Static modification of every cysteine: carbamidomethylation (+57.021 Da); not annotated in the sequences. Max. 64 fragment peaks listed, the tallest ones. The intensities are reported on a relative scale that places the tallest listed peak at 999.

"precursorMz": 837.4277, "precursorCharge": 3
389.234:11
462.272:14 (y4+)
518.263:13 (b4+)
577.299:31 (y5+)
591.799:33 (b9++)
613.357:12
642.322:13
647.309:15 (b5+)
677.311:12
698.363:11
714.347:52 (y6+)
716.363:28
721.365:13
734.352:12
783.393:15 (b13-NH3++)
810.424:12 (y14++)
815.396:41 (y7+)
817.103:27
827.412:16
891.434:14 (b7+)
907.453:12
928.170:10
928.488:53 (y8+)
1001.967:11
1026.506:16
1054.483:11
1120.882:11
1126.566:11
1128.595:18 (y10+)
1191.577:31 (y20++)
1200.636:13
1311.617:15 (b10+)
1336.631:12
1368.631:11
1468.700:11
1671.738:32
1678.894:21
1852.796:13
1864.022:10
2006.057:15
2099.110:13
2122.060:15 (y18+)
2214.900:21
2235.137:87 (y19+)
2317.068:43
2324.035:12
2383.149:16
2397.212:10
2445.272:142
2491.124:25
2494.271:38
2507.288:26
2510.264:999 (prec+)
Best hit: KM(+15.99)LEEIMKYEASILTHDSSIR, probability 0.99
Mods: oxidation on M2 | Calculated monoisotopic mass: 2509.2556 Da | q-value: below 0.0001 | Source protein: Fibrinogen gamma chain (FGG, P02679) | Position in protein: 114-134 | Observed mass: 2509.261 Da | Stretches of unproven order: I6-M7, K8-Y9, S12-I13, S18-R21

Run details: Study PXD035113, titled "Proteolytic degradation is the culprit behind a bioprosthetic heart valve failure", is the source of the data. Source species: Homo sapiens. The peptides come from proteins digested with trypsin. Measured on maXis.